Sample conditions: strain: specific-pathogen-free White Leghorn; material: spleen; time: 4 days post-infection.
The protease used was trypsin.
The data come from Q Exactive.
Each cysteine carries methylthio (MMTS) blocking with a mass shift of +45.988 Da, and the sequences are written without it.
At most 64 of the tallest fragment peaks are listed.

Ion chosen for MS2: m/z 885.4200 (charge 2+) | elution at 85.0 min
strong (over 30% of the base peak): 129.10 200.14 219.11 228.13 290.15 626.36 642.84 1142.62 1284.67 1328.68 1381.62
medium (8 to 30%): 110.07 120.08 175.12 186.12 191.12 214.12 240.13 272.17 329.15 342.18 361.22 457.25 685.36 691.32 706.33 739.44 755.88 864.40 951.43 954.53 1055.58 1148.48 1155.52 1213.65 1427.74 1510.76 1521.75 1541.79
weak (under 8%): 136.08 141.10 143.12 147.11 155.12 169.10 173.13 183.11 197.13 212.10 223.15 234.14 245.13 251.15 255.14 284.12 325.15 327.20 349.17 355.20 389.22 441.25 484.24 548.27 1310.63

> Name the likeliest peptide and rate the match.
AFAVPEGFSSASAAQDSK 99%

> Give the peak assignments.
* 147.11 = y1
* 234.14 = y2
* 349.17 = y3
* 548.27 = y5
* 706.33 = y7
* 864.40 = y9
* 951.43 = y10
* 1155.52 = y12
* 1381.62 = y14
* 691.32 = y14^2
* 219.11 = b2
* 290.15 = b3
* 389.22 = b4
* 129.10 = y1-H2O
* 191.12 = a2
* 361.22 = a4
* 284.12 = int. PEG
* 120.08 = immonium F

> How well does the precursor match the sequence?
-0.8 ppm, based on a calculated m/z of 885.4207.

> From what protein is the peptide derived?
Eukaryotic translation initiation factor 2D (EIF2D, A0A8V1A2B9), residues 366 to 383.